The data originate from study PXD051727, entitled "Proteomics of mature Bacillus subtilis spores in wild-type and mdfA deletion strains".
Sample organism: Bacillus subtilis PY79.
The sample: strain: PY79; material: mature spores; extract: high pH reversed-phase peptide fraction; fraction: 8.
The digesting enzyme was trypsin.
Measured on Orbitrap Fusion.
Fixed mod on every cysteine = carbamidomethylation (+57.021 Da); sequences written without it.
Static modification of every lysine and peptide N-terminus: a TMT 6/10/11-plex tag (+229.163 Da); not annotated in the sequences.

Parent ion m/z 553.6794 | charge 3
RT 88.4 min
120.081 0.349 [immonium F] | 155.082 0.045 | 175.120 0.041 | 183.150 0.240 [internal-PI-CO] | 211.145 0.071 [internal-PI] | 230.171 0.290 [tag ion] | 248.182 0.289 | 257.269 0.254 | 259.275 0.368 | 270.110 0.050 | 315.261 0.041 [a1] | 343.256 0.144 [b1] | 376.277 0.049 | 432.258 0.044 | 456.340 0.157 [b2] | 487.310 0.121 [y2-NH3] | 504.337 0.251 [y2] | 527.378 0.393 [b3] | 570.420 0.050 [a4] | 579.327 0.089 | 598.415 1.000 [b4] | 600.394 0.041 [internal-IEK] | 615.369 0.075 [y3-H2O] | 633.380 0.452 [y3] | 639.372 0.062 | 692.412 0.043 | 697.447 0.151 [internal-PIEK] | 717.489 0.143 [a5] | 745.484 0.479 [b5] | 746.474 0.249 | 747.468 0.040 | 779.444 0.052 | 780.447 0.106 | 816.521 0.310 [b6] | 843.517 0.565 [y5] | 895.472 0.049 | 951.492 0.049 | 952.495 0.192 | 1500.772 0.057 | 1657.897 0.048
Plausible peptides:
1. LLAAFAPIEKQ	0.99
Monoisotopic mass: 1658.0173 Da | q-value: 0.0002 | From protein: ATP-dependent DNA helicase PcrA (pcrA, O34580) | Position in protein: 729-739 | Precursor neutral mass: 1658.016 Da